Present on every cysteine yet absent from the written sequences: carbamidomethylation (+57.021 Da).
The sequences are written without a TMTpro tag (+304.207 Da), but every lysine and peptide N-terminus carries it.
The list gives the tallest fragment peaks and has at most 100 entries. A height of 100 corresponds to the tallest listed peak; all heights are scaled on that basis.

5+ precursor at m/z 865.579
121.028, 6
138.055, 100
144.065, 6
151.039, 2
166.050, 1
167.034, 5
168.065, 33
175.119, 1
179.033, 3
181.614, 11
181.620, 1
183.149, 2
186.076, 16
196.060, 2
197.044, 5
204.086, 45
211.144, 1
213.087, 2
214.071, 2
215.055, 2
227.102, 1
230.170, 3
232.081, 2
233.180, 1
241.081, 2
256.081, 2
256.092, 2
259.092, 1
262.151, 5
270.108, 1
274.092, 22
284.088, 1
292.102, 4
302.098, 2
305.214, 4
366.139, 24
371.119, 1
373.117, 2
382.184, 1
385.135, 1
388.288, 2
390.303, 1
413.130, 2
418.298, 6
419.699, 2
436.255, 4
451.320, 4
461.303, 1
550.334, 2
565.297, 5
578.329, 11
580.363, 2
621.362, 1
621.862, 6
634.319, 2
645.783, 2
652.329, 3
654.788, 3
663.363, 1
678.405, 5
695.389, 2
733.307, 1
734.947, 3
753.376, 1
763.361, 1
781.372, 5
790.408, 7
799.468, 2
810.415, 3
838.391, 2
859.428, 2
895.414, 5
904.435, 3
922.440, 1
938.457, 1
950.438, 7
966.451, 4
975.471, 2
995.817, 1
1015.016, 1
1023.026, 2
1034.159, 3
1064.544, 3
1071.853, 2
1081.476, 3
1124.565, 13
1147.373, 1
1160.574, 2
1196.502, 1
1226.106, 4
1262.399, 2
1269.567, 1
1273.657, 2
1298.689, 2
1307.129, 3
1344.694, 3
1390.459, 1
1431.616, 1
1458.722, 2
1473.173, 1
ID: LCPDCPLLAPLN[+2278.8092]DSR
Estimated confidence: 90%
Also possible: none
Modifications: an N-glycan of composition HexNAc5Hex6NeuAc1 on N12; Molecular formula: C168[13C]7H288N28[15N]2O90S2; Calculated monoisotopic mass: 4322.8498 Da; Matched intensity: 66%; Cleavages seen: 9 of 14; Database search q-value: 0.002; From protein: Alpha-2-HS-glycoprotein (AHSG, P12763); Taxon: Bos taurus; Order not fixed by the main ion series: P3-D4, P6-L7, P10-D13
Fragment assignments: 175.12 is y1; 262.15 is y2; 418.30 is b1; 578.33 is b2; 790.41 is b4; 950.44 is b5; 1160.57 is b7; 1273.66 is b8; 1344.69 is b9; 390.30 is a1; 550.33 is a2; 922.44 is a5; 138.06 is ox HexNAc fragment; 144.07 is ox HexNAc fragment; 168.07 is ox HexNAc-2H2O; 186.08 is ox HexNAc-H2O; 204.09 is ox HexNAc; 274.09 is ox NeuAc-H2O; 292.10 is ox NeuAc; 366.14 is ox HexHexNAc; 1023.03 is Y0^2; 1124.57 is Y1^2; 1226.11 is Y2^2; 1307.13 is Y3^2; 183.15 is internal-PL-CO; 211.14 is internal-PL; 213.09 is internal-PD; 373.12 is internal-CPD; 305.21 is cleaved tag

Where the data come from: Sample organism: Homo sapiens. Conditions of this sample: strain: RPE1; material: cells; tmt mix: wild type and Cdh1 mutant, barasertib and untreated. Peptides were generated by digestion with trypsin. The instrument in this experiment was Orbitrap Eclipse; ions were fragmented by HCD.